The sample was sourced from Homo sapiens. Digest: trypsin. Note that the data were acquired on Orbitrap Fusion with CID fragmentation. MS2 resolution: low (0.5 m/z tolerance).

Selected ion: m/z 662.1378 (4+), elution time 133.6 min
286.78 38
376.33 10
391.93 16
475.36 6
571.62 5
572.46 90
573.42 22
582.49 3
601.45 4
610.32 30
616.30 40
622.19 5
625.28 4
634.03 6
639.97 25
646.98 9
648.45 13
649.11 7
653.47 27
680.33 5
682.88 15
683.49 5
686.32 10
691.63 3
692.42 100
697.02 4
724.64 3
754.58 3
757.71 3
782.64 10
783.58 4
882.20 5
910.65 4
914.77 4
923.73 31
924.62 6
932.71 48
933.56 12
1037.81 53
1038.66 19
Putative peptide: [TMT6plex]-LLHYLGHVMVN[Deamidated]GPTTPIPVK[TMT6plex] (70%)
Assigned peaks:
286.78 38 y_3^2
376.33 10 y_1
391.93 16 y_5^2
475.36 6 y_2
571.62 5 ?
572.46 90 y_3
573.42 22 y_3 M+1
582.49 3 ?
601.45 4 ?
610.32 30 ?
616.30 40 ?
622.19 5 ?
625.28 4 ?
634.03 6 ?
639.97 25 ?
646.98 9 ?
648.45 13 ?
649.11 7 ?
653.47 27 ?
680.33 5 ?
682.88 15 ?
683.49 5 ?
686.32 10 ?
691.63 3 ?
692.42 100 b_17^3
697.02 4 b_10^2
724.64 3 ?
754.58 3 b_11^2
757.71 3 ?
782.64 10 y_5
783.58 4 y_5 M+1
882.20 5 b_14^2
910.65 4 ?
914.77 4 ?
923.73 31 b_15-18^2
924.62 6 ?
932.71 48 b_15^2
933.56 12 ?
1037.81 53 b_17^2
1038.66 19 ?